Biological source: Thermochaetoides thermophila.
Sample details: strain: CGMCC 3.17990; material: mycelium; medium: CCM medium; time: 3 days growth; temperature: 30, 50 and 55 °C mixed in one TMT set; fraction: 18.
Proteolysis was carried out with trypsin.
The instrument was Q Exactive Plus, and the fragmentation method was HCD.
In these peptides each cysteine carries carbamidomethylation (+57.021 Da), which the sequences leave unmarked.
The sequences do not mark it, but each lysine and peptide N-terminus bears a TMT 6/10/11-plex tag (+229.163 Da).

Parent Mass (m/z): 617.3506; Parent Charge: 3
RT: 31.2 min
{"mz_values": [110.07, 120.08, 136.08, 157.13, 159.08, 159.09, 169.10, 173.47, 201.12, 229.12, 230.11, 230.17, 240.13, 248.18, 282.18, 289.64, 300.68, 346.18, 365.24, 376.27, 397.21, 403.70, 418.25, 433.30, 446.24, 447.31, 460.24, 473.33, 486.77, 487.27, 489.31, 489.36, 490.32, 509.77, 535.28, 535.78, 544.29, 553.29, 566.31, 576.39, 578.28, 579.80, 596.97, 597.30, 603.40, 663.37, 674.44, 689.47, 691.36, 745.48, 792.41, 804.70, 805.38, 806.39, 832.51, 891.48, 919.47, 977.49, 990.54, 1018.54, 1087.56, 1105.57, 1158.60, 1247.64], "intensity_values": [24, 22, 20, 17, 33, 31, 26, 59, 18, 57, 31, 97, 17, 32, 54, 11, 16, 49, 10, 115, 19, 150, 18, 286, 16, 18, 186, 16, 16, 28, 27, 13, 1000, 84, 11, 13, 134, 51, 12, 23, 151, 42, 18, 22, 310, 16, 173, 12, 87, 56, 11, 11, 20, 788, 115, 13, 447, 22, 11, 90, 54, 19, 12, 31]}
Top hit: STCIDLVSAALGGK
Confidence: very strong
PTMs: only the fixed ones; Molecular formula: C74[13C]8H142N18[15N]2O25S; Monoisotopic mass: 1849.0385 Da; Error: -4.6 ppm; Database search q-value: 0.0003; Source protein: allantoicase (CTHT_0002780, G0RZF5); Position in protein: 27-40; Taxon: Chaetomium thermophilum; Order taken from the database: S1-T2
Interpreted peaks:
490.32	y3
806.39	b5
919.47	b6
603.40	y4
433.30	y2
674.44	y5
578.28	b3
832.51	y7
376.27	y1
230.17	tag ion
1018.54	b7
691.36	b4
229.12	ID internal
745.48	y6
1087.56	b8-H2O
159.08	SA internal
1247.64	b10
230.11	SAA internal
1105.57	b8
418.25	b2
201.12	ID-CO internal
663.37	a4
891.48	a6
1158.60	b9-H2O
990.54	a7